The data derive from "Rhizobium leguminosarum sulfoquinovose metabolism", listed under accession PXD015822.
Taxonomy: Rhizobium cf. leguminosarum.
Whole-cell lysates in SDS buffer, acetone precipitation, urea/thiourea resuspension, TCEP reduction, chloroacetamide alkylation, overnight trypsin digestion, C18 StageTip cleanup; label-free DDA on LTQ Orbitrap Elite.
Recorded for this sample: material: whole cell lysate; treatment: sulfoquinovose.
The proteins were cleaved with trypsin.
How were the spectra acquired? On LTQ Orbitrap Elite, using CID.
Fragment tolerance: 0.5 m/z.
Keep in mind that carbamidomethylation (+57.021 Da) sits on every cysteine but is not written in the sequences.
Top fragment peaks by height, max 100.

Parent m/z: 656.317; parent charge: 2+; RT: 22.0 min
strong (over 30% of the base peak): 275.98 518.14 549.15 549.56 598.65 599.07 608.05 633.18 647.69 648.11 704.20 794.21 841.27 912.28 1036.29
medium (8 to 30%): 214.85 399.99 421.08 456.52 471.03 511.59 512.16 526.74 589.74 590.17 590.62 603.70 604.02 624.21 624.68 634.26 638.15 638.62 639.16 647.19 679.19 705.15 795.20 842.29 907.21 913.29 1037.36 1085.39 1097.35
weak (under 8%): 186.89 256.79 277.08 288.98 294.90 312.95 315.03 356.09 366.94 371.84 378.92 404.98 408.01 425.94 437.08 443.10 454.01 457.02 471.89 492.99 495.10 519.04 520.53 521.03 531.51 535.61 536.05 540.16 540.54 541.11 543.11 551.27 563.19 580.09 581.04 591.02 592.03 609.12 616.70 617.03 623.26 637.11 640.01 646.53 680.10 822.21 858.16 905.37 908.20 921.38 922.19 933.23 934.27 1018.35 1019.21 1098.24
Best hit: DVGQAHADLETR [almost certain]
Molecular formula: C53H86N18O21
Matched intensity: 59%
Bond coverage: 9 of 11
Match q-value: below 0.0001
Order not shown by the fragments: G3-Q4, T11-R12
Matched peaks: y11++ at 598.65, y10++ at 549.15, y7 at 841.27, y6 at 704.20, y8 at 912.28, y4 at 518.14, y2 at 275.98, b10 at 1036.29, b8 at 794.21, y5 at 633.18, b6 at 608.05, y8 M+1 at 913.29, prec-H2O++ at 647.19, y7 M+1 at 842.29, b10 M+1 at 1037.36, y7++ at 421.08, b5 at 471.03, b7 at 679.19, y11-H2O++ at 589.74, y6 M+1 at 705.15, y8++ at 456.52, y10 at 1097.35, b4 at 399.99, b8 M+1 at 795.20, y5 M+1 at 634.26, b2 at 214.85, b6-H2O at 590.17, y9-H2O++ at 511.59, b9 at 907.21, y3 at 404.98, y4 M+1 at 519.04, b6 M+1 at 609.12, b5-NH3 at 454.01, a2 at 186.89, y10 M+1 at 1098.24, b10-NH3 at 1019.21, b7 M+1 at 680.10, b9 M+1 at 908.20, a5 at 443.10, b10-H2O at 1018.35, b5 M+1 at 471.89